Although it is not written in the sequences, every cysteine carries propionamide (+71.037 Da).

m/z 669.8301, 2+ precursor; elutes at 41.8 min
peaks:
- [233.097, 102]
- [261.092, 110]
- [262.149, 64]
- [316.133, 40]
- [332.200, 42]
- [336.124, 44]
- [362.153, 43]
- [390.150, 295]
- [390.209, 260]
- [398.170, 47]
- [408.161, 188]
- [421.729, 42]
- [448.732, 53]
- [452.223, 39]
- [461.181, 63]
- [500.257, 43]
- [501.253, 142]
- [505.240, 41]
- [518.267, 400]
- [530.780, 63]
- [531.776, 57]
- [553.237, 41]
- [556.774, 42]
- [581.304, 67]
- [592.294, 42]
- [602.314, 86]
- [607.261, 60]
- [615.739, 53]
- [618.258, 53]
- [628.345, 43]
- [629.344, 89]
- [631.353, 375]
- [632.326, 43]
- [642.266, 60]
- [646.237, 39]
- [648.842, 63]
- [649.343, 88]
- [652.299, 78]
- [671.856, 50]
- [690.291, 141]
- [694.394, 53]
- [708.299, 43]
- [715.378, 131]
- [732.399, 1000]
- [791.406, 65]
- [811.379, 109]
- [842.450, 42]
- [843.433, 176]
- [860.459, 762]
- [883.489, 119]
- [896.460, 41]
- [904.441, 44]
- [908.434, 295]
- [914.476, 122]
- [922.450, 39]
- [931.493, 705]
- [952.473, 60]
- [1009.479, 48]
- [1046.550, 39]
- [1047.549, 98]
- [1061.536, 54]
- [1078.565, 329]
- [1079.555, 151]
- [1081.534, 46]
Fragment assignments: {"y2 +SR": 262.149, "y3 +Q": 390.209, "y4 +Q": 518.267, "y5 +L": 631.353, "y6 +T": 732.399, "y7 +Q": 860.459, "y8 +A": 931.493, "y9 +F": 1078.565, "b2 +EM": 261.092, "b3 +F": 408.161, "b5 +AQ": 607.261, "b6 +T": 708.299, "y4-H2O": 500.257, "y6-NH3": 715.378, "y7-H2O": 842.450, "y7-NH3": 843.433, "y7-H2O^2+": 421.729, "y8-NH3": 914.476, "y9-NH3": 1061.536, "y9-H2O^2+": 530.780, "b3-H2O": 390.150, "b4-H2O": 461.181, "b6-H2O": 690.291, "a2": 233.097}
Call: EMFAQTLQQSR
Estimated confidence: very high, 99%
PTMs: none
Formula: C56H91N17O19S
Theoretical neutral mass: 1337.6398 Da
Mass error: +4.4 ppm
Bonds covered: 8 of 10
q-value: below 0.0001
Protein: Transitional endoplasmic reticulum ATPase (VCP, P55072)
Measured neutral mass: 1337.646 Da
Cleavage: one end was not made by the enzyme

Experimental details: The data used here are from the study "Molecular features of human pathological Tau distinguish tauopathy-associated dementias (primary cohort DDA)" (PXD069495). Organism(s): Homo sapiens. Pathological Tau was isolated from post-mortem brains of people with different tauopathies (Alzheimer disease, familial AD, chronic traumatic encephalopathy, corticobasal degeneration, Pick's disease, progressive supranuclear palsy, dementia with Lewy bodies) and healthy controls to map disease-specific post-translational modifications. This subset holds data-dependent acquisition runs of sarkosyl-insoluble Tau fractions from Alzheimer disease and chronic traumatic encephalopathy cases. Recorded for this sample: material: cerebral cortex; clinical group: chronic traumatic encephalopathy; extract: sarkosyl-insoluble fraction. Protease used: trypsin. Which instrument? timsTOF Pro.